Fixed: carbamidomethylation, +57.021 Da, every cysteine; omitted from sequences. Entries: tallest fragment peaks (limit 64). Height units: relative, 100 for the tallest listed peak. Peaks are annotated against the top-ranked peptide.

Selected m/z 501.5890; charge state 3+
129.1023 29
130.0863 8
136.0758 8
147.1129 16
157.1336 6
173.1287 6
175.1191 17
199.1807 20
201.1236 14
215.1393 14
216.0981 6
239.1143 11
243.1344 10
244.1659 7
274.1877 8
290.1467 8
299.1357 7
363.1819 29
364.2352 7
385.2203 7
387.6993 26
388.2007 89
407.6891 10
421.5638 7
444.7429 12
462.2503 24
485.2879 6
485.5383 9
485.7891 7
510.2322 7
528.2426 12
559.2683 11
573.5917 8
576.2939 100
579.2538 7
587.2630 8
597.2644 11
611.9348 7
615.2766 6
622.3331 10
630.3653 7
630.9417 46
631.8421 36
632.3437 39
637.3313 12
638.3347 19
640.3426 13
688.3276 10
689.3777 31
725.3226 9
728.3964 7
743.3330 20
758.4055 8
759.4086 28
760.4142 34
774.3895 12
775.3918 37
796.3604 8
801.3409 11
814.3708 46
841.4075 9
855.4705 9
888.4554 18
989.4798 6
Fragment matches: {"175.1191": "y1", "363.1819": "y3", "462.2503": "y4", "576.2939": "y5", "689.3777": "y6", "760.4142": "y7", "444.7429": "y8^2", "239.1143": "b2", "528.2426": "b5", "615.2766": "b6", "743.3330": "b7", "814.3708": "b8", "407.6891": "b8^2", "559.2683": "y5-17", "510.2322": "b5-18", "597.2644": "b6-18", "299.1357": "b6-18^2", "725.3226": "b7-18", "796.3604": "b8-18"}
Ranked matches:
#1 THSTTSQAINVGMR - 0.90
Mods: none
Molecular formula: C60H103N21O22S
Calculated mass: 1501.7307 Da
Error: +9.6 ppm
Intensity explained: 37%
Bonds covered: 9 of 13
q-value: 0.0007

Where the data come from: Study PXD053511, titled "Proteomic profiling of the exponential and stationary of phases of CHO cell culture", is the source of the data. The sample was sourced from Cricetulus griseus. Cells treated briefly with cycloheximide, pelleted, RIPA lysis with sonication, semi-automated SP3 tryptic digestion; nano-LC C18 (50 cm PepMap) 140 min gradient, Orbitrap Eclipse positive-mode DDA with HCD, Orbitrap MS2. Proteins were subjected to digestion with trypsin. MS/MS on Orbitrap Eclipse, fragmentation by HCD.